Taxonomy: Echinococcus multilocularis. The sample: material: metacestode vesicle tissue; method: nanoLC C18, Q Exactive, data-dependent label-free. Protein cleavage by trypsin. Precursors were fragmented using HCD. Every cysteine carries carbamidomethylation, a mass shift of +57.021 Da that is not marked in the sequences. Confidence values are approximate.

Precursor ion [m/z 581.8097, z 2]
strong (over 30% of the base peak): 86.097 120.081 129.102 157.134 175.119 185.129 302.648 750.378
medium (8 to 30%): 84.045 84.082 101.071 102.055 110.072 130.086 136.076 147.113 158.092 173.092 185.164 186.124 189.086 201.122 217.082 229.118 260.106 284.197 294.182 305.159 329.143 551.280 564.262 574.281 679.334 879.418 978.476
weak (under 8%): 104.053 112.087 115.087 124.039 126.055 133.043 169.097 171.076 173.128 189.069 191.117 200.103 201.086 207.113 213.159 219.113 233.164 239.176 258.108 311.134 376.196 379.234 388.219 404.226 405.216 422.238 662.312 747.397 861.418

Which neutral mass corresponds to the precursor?
1161.605 Da, calculated as (m/z − 1.00728) × 2.

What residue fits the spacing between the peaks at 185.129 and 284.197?
The spacing comes out at 99.068. That corresponds to valine (V), residue mass 99.068.

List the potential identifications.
{"ALVEAQEQFK": "very high"}

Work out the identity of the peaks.
84.045 [immonium E-H2O]; 84.082 [immonium K-NH3]; 86.097 [immonium L/I]; 101.071 [immonium Q]; 102.055 [immonium E]; 120.081 [immonium F]; 129.102 [y1-H2O]; 130.086 [y1-NH3]; 147.113 [y1]; 157.134 [a2]; 173.092 [int. EA-CO]; 185.129 [b2]; 185.164 [int. LV-CO]; 200.103 [int. AQ]; 201.086 [int. EA]; 201.122 [int. VE-CO]; 213.159 [int. LV]; 229.118 [int. VE]; 258.108 [int. QE]; 284.197 [b3]; 294.182 [y2]; 311.134 [int. EAQ-H2O]; 329.143 [int. EAQ]; 404.226 [y3-H2O]; 405.216 [y3-NH3]; 422.238 [y3]; 551.280 [y4]; 662.312 [y5-NH3]; 679.334 [y5]; 750.378 [y6]; 861.418 [y7-H2O]; 879.418 [y7]; 978.476 [y8]